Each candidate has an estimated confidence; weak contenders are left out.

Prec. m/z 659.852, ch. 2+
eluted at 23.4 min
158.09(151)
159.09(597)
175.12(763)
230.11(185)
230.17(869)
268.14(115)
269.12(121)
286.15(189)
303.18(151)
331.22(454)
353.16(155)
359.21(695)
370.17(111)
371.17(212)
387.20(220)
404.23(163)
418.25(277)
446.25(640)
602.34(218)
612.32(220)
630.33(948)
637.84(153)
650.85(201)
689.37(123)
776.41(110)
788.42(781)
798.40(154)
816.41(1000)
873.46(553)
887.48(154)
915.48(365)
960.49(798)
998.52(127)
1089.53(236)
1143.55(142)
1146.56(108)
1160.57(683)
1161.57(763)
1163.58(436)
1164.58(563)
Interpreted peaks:
m/z 175.12: y1+
m/z 303.18: y2+
m/z 404.23: y3+
m/z 689.37: y5+
m/z 776.41: y6+
m/z 873.46: y7+
m/z 960.49: y8+
m/z 359.21: b1+
m/z 446.25: b2+
m/z 630.33: b4+
m/z 816.41: b5+
m/z 915.48: b6+
m/z 158.09: y1-NH3+
m/z 286.15: y2-NH3+
m/z 387.20: y3-NH3+
m/z 612.32: b4-H2O+
m/z 798.40: b5-H2O+
m/z 998.52: b7-H2O+
m/z 331.22: a1+
m/z 418.25: a2+
m/z 602.34: a4+
m/z 788.42: a5+
m/z 887.48: a6+
m/z 650.85: p-H2O++
m/z 230.11: internal-TQ
m/z 353.16: internal-PSW-H2O
m/z 371.17: internal-PSW
m/z 159.09: Imm-W
m/z 230.17: cleaved tag
Best match: [+229.1629]-ESPSWVTQR, probability 99%
PTMs: a TMT 6/10/11-plex tag on the N-terminus
Theoretical neutral mass: 1317.6880 Da
Bonds covered: 8 of 8
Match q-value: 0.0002

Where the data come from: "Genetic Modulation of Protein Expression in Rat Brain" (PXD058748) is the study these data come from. Taxonomy: Rattus norvegicus. Sample details: material: whole brain. Protein digestion was performed with trypsin. The instrument in this experiment was Orbitrap Fusion; ions were fragmented by HCD.